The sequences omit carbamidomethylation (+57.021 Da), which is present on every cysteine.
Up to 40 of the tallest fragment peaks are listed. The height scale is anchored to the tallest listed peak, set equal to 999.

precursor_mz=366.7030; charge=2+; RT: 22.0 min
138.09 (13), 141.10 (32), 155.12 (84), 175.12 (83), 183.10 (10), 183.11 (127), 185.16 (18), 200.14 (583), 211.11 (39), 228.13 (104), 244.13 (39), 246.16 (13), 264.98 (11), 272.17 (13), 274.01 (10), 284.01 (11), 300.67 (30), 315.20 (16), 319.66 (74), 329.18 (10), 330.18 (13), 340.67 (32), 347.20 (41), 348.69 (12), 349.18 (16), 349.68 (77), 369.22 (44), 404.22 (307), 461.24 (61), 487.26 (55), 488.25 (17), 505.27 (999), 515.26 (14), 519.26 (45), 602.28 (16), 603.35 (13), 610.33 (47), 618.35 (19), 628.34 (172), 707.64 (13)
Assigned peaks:
y1	175.12
a2	200.14
b2-NH3	211.11
b2	228.13
y5-H2O++	244.13
y2	246.16
y6-H2O++	300.67
b3	329.18
y3-NH3	330.18
y3	347.20
y4	404.22
y5-H2O	487.26
y5-NH3	488.25
y5	505.27
y6	618.35
Assignment: NLTGTAR
Est. probability: 0.99
Alternative assignments: none in contention
PTMs: none
Monoisotopic mass: 731.3926 Da
Precursor error: -1.6 ppm
Intensity explained: 71%
Neutral mass: 731.391 Da
Order not shown by the fragments: none

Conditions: Sample species: Homo sapiens. Proteolysis was carried out with trypsin. Fragmentation method: HCD.